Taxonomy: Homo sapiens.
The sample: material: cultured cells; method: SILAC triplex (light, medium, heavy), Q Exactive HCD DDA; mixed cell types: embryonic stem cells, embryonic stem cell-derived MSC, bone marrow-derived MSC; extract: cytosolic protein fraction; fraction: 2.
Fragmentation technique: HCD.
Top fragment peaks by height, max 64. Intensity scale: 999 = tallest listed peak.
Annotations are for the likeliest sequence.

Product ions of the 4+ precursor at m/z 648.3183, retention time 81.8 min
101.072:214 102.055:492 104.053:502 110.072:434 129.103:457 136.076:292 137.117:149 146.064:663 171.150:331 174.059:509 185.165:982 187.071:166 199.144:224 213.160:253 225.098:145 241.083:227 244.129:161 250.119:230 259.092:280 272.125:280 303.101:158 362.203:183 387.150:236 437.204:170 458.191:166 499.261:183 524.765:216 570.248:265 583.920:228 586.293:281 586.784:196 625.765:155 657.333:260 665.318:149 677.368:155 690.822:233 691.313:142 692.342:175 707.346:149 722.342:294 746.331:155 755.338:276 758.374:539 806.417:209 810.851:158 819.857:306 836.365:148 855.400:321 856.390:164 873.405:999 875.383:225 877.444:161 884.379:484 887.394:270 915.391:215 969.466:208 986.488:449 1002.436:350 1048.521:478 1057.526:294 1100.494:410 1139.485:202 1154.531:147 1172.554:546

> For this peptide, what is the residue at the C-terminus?
Lysine (K).

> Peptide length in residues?
Length: 25 residues.

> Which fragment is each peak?
m/z 101.072: immonium Q
m/z 102.055: immonium E
m/z 110.072: immonium H
m/z 129.103: y1-H2O
m/z 185.165: a2
m/z 187.071: internal DA
m/z 213.160: b2
m/z 225.098: internal SH
m/z 244.129: y2-NH3
m/z 272.125: internal AEA
m/z 362.203: y3
m/z 387.150: internal DGVD
m/z 437.204: y8 2+
m/z 499.261: y4
m/z 524.765: b10 2+
m/z 586.293: y5
m/z 586.784: y11 2+
m/z 657.333: y6
m/z 677.368: b6
m/z 722.342: y14 2+
m/z 758.374: y7
m/z 806.417: b7
m/z 855.400: y8-H2O
m/z 856.390: y8-NH3
m/z 873.405: y8
m/z 877.444: b8
m/z 969.466: y9-NH3
m/z 986.488: y9
m/z 1048.521: b10
m/z 1057.526: y10
m/z 1154.531: y11-H2O
m/z 1172.554: y11

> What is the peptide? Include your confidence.
VLQQHAEANGVDGVDALDTASHTNK
Confidence: very high, 99%
Runners-up: none close

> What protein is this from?
Sortilin (SORT1, Q99523), residues 794 to 818.

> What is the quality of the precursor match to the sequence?
That is an error of +0.8 ppm, since the calculated m/z is 648.3178.

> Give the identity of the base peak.
That's y8 at m/z 873.405, in other words the last 8 residues (DTASHTNK), charge 1+.